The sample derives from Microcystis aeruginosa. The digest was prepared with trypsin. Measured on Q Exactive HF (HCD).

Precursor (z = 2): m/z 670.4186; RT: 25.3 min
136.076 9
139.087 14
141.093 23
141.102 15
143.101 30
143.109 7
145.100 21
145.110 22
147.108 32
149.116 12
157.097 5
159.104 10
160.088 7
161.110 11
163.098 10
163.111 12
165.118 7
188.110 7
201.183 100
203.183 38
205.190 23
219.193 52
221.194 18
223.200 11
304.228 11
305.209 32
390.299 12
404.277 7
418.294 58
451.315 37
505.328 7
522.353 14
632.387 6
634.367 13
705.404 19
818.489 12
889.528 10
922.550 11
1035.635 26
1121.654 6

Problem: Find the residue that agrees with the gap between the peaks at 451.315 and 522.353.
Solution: The match is alanine (A): gap 71.038, residue mass 71.037.

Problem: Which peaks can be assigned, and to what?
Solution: 451.32 is y1 +K[iTRAQ8plex], 522.35 is y2 +A, 922.55 is y6, 418.29 is b1 +[iTRAQ8plex]-L, 505.33 is b2 +S, 634.37 is b3 +E, 705.40 is b4 +A, 818.49 is b5 +L, 889.53 is b6 +A, 390.30 is a1, 305.21 is cleaved tag

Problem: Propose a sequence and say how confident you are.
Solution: [iTRAQ8plex]-LSEALAK[iTRAQ8plex] [99%]

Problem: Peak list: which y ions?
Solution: y1, y2 and y6.